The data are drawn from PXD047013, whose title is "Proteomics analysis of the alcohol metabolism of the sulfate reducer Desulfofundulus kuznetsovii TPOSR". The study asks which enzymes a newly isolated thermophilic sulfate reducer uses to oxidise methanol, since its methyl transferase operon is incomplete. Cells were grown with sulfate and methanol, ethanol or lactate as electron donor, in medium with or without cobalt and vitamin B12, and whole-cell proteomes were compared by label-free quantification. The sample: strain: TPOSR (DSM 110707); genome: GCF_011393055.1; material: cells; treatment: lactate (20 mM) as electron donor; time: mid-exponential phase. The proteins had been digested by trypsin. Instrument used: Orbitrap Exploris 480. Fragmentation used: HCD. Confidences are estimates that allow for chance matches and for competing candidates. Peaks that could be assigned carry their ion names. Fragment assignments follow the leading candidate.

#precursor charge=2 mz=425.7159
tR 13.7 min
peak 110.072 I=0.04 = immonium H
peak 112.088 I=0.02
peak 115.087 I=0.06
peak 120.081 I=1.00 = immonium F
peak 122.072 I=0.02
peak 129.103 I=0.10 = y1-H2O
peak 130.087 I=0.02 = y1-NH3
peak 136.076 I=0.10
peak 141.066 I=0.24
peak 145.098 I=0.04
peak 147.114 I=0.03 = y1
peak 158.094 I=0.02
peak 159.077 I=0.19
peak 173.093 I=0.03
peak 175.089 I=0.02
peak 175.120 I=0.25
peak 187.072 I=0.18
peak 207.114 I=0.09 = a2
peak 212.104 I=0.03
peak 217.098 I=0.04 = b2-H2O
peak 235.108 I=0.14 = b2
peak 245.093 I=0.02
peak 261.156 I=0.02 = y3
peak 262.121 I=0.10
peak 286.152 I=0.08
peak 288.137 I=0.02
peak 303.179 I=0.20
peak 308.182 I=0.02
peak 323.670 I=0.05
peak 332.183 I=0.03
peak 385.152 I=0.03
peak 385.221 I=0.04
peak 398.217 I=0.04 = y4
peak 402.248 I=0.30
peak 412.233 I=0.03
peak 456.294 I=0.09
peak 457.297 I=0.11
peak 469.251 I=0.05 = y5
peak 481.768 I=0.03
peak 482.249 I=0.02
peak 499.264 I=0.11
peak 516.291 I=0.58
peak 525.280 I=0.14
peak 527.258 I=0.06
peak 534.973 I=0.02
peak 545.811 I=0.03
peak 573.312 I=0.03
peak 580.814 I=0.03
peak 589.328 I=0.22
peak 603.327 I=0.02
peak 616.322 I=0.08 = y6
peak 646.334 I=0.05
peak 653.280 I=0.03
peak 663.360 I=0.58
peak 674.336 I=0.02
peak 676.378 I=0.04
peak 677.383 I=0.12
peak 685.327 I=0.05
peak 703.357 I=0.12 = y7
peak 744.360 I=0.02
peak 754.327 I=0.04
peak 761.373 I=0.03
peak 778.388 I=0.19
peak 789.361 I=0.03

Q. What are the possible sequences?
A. FSFAHGGK
Assignment confidence: 95%
Likely co-fragmented peptide: ADFNVQR, 2+, precursor 425.21. Ions: 175.120 = y1, 187.072 = b2, 303.179 = y2, 402.248 = y3, 516.291 = y4, 663.360 = y5, 778.388 = y6